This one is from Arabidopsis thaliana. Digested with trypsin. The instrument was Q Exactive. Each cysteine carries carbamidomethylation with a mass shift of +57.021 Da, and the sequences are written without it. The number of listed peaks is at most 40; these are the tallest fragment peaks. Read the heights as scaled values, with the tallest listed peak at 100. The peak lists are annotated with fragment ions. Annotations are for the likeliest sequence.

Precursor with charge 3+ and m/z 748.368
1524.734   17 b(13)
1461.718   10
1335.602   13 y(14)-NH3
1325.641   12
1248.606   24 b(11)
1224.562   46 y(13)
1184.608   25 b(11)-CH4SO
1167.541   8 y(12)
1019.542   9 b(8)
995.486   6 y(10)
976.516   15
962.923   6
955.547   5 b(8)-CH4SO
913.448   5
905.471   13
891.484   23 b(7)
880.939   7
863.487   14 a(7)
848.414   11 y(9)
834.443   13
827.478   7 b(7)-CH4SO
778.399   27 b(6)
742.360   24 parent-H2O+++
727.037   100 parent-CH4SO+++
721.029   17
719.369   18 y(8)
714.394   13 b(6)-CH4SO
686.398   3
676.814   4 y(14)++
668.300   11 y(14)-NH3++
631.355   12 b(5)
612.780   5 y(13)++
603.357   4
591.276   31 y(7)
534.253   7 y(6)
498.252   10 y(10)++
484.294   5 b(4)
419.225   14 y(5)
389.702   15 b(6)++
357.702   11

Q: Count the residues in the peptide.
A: Residue count: 21.

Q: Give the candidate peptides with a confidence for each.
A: VIRDFM[Oxidation]IQGGDFEKGN[Deamidated]GTGGK (0.98)

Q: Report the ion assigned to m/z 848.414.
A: Identity of m/z 848.414: y(9) - the last 9 residues (EKGNGTGGK), charge 1+.

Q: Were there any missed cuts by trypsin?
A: The enzyme failed to cut after R3 and K14, giving a count of 2.